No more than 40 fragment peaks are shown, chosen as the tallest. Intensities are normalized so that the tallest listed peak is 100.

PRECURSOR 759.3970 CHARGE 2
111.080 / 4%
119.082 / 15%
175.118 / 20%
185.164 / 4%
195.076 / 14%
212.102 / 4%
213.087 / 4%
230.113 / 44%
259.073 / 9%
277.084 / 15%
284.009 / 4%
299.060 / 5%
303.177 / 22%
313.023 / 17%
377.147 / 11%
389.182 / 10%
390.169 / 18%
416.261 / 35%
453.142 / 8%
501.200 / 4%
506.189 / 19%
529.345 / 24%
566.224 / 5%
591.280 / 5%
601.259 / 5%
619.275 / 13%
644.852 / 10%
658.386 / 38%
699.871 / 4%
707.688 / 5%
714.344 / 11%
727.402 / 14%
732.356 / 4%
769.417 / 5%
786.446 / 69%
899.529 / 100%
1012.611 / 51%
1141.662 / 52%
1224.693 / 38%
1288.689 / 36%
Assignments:
  175.118 y1 +R
  303.177 y2 +Q
  416.261 y3 +L
  529.345 y4 +L
  658.386 y5 +E
  786.446 y6 +Q
  899.529 y7 +L
  1012.611 y8 +L
  1141.662 y9 +E
  1288.689 y10 +M(ox)
  644.852 y10++
  230.113 b2 +TQ
  377.147 b3 +M(ox)
  506.189 b4 +E
  619.275 b5 +L
  732.356 b6 +L
  769.417 y6-NH3
  1224.693 y10-CH4SO
  699.871 y11-H2O++
  212.102 b2-H2O
  213.087 b2-NH3
  601.259 b5-H2O
  714.344 b6-H2O
  591.280 a5
  727.402 precursor-CH4SO++
  259.073 internal-M(ox)E-H2O
  277.084 internal-M(ox)E
  390.169 internal-M(ox)EL
Likeliest peptide: TQM(ox)ELLQELLQR
Confidence in the match: fairly high, 90%
Elemental formula: C64H112N18O22S
Precursor error: -8.2 ppm
Explained intensity: 88%
Measured neutral mass: 1516.779 Da
Residues the ladder does not order: T1-Q2

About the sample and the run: Organism: Homo sapiens. Tandem mass spectra were obtained by HCD.